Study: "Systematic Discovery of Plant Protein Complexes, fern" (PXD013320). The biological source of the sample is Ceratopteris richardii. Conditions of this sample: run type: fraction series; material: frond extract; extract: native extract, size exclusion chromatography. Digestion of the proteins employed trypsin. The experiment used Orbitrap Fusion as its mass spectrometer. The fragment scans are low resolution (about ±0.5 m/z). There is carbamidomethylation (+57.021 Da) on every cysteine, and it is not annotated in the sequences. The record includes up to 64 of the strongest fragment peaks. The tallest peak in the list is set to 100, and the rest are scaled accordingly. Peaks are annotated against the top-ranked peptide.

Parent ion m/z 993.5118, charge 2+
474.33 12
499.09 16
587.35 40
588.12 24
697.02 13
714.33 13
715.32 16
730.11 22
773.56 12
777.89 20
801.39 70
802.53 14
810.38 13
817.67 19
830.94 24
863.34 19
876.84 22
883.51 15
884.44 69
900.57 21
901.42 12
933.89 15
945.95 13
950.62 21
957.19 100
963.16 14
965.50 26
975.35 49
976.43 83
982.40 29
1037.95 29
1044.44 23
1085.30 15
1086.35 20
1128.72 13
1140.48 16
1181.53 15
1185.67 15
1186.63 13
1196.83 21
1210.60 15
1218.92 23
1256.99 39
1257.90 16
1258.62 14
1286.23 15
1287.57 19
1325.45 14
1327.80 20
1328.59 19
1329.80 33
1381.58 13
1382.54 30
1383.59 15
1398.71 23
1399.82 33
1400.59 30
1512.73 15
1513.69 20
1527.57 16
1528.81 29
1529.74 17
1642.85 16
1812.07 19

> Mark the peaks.
801.39  y7
587.35  y5
1256.99  y11
1399.82  b15
1382.54  b15-17
1398.71  y13
730.11  b9
900.57  y8
1327.80  y12
1086.35  b12
1257.90  y11 13C
1527.57  y14
1512.73  b16
1185.67  b13
883.51  y8-17
1383.59  b15-17 13C
802.53  y7 13C
1128.72  y10
1381.58  b15-18
1186.63  b13 13C
901.42  y8 13C
474.33  y4

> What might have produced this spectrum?
1. GGSDAAEAAQDLVTILEAVR: 99%